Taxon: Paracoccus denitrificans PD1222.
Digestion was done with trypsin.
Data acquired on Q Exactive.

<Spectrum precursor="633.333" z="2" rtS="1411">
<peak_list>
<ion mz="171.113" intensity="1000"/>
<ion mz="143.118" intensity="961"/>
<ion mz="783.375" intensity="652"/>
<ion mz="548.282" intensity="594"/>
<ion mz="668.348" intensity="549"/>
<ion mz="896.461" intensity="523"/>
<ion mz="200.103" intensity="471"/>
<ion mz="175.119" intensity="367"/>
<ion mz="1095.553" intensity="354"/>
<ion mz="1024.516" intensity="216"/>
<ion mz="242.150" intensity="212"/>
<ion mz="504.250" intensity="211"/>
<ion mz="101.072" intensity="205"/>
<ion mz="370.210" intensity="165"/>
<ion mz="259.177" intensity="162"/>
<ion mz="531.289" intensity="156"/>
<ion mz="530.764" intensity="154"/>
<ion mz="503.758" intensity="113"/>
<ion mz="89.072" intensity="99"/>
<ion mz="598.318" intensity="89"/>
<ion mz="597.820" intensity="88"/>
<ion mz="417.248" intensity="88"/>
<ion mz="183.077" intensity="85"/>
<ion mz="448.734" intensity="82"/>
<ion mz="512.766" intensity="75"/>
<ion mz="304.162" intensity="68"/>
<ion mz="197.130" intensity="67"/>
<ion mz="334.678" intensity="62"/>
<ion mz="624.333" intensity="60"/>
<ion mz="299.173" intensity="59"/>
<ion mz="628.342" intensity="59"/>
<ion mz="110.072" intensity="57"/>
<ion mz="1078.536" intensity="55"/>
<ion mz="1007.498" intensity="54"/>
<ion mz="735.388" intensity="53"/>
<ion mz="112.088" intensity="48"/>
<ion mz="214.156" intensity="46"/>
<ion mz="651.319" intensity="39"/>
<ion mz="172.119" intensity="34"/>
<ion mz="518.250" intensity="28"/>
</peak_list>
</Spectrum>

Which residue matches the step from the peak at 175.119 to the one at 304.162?
The gap is 129.043, which matches glutamate (E), residue mass 129.043.

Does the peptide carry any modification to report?
No, none.

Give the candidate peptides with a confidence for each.
AVAQIDHNLER - 0.99

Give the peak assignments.
y1 175.119
y2 304.162
y3 417.248
y4 531.289
y5 668.348
y5++ 334.678
y6 783.375
y7 896.461
y7++ 448.734
y8 1024.516
y8++ 512.766
y9 1095.553
y9++ 548.282
y10++ 597.820
b2 171.113
b3 242.150
b4 370.210
b6 598.318
y5-NH3 651.319
y8-NH3 1007.498
y8-H2O++ 503.758
y8-NH3++ 504.250
y9-NH3 1078.536
a2 143.118
a3 214.156
precursor-H2O++ 624.333
internal-AQ 200.103
internal-VAQ 299.173
imm(Q) 101.072
imm(H) 110.072
imm(R-NH3) 112.088
b2 iso1 172.119

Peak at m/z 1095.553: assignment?
The signal at m/z 1095.553 is annotated y9: the last 9 residues (AQIDHNLER), charge 1+.